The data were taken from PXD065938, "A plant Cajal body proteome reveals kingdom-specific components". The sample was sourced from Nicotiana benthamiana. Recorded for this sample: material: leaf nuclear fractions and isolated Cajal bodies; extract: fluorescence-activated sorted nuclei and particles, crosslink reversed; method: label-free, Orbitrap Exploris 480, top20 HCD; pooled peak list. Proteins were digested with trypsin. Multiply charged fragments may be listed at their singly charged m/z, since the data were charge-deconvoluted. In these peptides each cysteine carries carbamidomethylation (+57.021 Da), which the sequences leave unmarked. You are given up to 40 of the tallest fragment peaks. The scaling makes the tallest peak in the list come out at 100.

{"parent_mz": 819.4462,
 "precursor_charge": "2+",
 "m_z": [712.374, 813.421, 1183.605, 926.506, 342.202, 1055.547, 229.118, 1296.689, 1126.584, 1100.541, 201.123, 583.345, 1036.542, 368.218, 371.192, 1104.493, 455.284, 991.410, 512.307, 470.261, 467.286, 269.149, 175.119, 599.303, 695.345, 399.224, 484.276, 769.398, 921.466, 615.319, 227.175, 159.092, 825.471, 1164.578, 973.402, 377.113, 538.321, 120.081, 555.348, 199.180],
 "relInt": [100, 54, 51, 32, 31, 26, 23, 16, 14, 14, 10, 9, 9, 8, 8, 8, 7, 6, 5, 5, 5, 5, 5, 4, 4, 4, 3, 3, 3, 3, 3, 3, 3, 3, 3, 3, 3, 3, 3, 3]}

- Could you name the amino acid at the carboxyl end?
  Arginine (R)

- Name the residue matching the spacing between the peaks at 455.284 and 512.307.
  The step is 57.023; glycine (G) has residue mass 57.021 and matches it.

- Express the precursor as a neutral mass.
  First m/z − 1.00728, then × 2: 1636.878 Da.

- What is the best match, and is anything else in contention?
  DIILGAEITPPSQQR
P(correct): 99%
Lower-ranked matches: nothing close

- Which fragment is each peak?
  y1 at 175.119, y5 at 615.319, y7 at 813.421, y9 at 1055.547, y10 at 1126.584, y11 at 1183.605, y12 at 1296.689, b2 at 229.118, b3 at 342.202, b4 at 455.284, b5 at 512.307, b6 at 583.345, b8 at 825.471, y6-NH3 at 695.345, a2 at 201.123, a6 at 555.348, int II-CO at 199.180, int II at 227.175, int LGAE at 371.192